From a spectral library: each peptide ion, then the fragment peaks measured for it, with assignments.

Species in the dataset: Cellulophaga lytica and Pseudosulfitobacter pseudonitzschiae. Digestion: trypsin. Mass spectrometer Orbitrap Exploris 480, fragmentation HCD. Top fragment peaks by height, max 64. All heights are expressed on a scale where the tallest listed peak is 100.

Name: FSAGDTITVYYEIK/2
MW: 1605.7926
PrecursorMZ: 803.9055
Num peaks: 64
101.071 11
110.071 41
120.081 51 imm F
129.102 55 y1-H2O
130.087 12 y1-NH3
136.076 19 imm Y
147.113 20 y1
187.108 9
207.113 22 a2
215.139 15
217.098 23 b2-H2O
235.108 18 b2
243.134 19
254.150 31
256.129 10
258.143 14
275.172 11
288.137 11 b3-H2O
355.199 19
373.209 19
376.219 33
383.193 12
401.204 35
447.259 14
489.302 10
501.244 53
515.241 63
552.309 13 y4
560.341 13
564.777 22
576.299 10
600.298 11
647.336 34
657.807 40
673.417 15
715.367 23 y5
717.346 11
731.341 21
760.422 27
763.376 31
766.861 13
801.460 14
814.439 13 y6
831.390 11
888.407 26
892.420 42
915.482 53 y7
923.486 17
930.536 14
973.507 28
1028.566 19 y8
1029.469 23
1037.528 20
1042.535 12
1043.606 16
1094.549 100
1120.575 38
1129.606 18 y9
1207.634 39
1233.656 15
1244.630 10 y10
1301.666 21 y11
1336.674 19
1372.694 17 y12
How sure: near certain, 99%

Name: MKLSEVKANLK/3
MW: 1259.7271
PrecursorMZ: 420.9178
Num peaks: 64
101.071 4
104.053 20 imm M
110.072 3
120.081 8
129.065 3
129.102 100 y1-H2O
130.086 5 y1-NH3
136.076 7
143.118 5
147.113 13 y1
171.113 3
173.129 3
175.119 2
201.124 5
203.068 2
215.122 3
230.169 4
235.145 3
242.154 2
242.187 11 y2-H2O
258.679 23
260.088 2
260.142 6 b2
275.208 16
311.176 2
343.731 5
347.182 5
350.197 4
357.213 2 y3-NH3
359.203 7
373.172 6
373.229 5 b3
377.116 2
388.297 13
390.205 3
444.763 9 y8++
459.330 10
460.260 4 b4
492.299 3 y9-H2O++
501.307 13 y9++
511.261 5
516.351 92
519.224 5
529.271 13
539.263 2
545.290 6
565.352 13 y10++
575.285 2
580.305 3
580.815 2
586.354 2
596.303 3
606.311 3
612.422 2
614.297 7
615.282 2
632.307 34
686.459 10
687.454 3
693.343 3
801.476 10 y7
855.496 2
870.510 2 y8-H2O
888.517 21 y8
How sure: near certain, 99%